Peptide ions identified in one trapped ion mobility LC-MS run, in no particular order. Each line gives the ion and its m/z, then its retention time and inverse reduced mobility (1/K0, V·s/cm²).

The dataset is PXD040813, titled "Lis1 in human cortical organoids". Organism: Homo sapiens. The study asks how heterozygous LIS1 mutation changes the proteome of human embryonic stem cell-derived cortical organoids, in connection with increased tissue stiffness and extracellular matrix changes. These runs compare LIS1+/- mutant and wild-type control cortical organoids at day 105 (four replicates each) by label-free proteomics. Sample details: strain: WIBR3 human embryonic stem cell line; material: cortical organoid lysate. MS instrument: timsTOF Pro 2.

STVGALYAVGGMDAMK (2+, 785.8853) RT 56.4 min; 1/K0 = 0.982
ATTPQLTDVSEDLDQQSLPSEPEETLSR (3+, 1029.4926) RT 64.3 min; 1/K0 = 1.022
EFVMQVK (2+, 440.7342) RT 31.1 min; 1/K0 = 0.765
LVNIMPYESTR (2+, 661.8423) RT 47.5 min; 1/K0 = 0.907
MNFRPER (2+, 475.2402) RT 11.1 min; 1/K0 = 0.783
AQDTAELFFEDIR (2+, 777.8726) RT 67.1 min; 1/K0 = 0.976
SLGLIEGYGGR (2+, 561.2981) RT 44.5 min; 1/K0 = 0.857
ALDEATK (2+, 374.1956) RT 1.5 min; 1/K0 = 0.695
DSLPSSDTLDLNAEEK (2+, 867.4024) RT 48.2 min; 1/K0 = 1.051
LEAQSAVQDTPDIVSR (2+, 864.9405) RT 42.8 min; 1/K0 = 1.035
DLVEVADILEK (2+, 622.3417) RT 70.7 min; 1/K0 = 0.884
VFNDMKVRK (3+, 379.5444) RT 10.5 min; 1/K0 = 0.649
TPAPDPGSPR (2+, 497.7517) RT 10.1 min; 1/K0 = 0.815
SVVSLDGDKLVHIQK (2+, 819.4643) RT 41.7 min; 1/K0 = 1.074
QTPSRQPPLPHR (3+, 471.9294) RT 10.1 min; 1/K0 = 0.773
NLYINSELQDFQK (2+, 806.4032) RT 55.3 min; 1/K0 = 0.994
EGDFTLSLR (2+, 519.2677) RT 47.8 min; 1/K0 = 0.818
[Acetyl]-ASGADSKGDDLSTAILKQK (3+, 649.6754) RT 39.9 min; 1/K0 = 0.914
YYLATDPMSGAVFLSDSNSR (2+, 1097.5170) RT 69.3 min; 1/K0 = 1.187
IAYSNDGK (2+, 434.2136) RT 4.6 min; 1/K0 = 0.732
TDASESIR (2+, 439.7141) RT 6.4 min; 1/K0 = 0.768
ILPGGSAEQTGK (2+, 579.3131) RT 17.1 min; 1/K0 = 0.851
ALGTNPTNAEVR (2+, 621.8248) RT 19.6 min; 1/K0 = 0.888
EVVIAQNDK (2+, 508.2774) RT 12.0 min; 1/K0 = 0.813